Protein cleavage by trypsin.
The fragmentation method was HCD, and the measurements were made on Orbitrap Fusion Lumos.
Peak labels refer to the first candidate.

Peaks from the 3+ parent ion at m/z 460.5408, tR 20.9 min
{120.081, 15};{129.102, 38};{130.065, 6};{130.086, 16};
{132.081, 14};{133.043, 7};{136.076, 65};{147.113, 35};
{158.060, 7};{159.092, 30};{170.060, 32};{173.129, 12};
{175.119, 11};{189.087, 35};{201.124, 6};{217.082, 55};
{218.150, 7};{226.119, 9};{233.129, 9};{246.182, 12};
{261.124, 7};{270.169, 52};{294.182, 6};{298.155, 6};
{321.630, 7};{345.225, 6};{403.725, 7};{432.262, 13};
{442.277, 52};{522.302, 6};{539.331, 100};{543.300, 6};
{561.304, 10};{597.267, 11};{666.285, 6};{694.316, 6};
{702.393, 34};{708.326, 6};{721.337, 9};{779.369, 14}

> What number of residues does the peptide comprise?
It has 11 residues.

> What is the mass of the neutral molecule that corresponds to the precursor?
The m/z less the proton mass (1.00728), all multiplied by 3, is 1378.601 Da.

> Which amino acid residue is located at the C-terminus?
K = lysine.

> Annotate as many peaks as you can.
| m/z | ion |
|---|---|
| 129.102 | y1-H2O |
| 130.086 | y1-NH3 |
| 133.043 | immonium C(cam) |
| 147.113 | y1 |
| 159.092 | immonium W |
| 246.182 | y2 |
| 298.155 | b2-NH3 |
| 321.630 | b6-NH3 2+ |
| 432.262 | y3 |
| 561.304 | y4 |
| 597.267 | y10 2+ |
| 721.337 | y5 |

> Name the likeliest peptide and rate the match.
1. WKDGGDC(cam)EWVK, 99%

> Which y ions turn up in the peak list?
y1, y2, y3, y4, y5 and y10.